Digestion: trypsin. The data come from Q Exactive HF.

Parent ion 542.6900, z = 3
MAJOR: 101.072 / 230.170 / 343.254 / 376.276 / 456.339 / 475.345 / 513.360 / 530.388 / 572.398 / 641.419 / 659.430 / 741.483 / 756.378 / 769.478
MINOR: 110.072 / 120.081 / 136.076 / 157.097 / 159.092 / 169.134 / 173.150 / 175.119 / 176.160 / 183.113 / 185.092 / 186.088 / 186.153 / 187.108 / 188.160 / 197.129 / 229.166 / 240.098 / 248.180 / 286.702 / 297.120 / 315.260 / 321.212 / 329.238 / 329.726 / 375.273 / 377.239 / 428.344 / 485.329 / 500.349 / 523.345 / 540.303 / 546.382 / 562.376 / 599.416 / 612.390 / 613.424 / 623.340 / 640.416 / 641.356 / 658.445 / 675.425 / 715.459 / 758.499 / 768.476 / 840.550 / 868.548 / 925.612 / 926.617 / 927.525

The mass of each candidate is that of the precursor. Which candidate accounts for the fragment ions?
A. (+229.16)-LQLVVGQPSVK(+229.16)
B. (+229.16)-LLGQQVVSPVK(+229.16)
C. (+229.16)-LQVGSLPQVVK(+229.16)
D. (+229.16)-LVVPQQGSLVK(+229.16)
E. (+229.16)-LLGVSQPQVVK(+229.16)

The answer is B, (+229.16)-LLGQQVVSPVK(+229.16). How many b and y ions match? 5 for A, 12 for B, 3 for C, 3 for D and 5 for E.

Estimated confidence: very likely, 90%
Assigned peaks: 376.276 = y1, 230.170 = intact tag, 641.419 = b4, 769.478 = b5, 456.339 = b2, 343.254 = b1, 572.398 = y3, 513.360 = b3, 659.430 = y4, 475.345 = y2, 101.072 = Imm-Q, 741.483 = a5, 613.424 = a4, 315.260 = a1, 169.134 = internal-PV-CO, 186.088 = internal-GQ, 758.499 = y5, 868.548 = b6, 286.702 = y3++, 321.212 = y4-H2O++, 197.129 = internal-PV, 185.092 = internal-SP, 157.097 = internal-SP-CO, 840.550 = a6, 187.108 = internal-VS, 428.344 = a2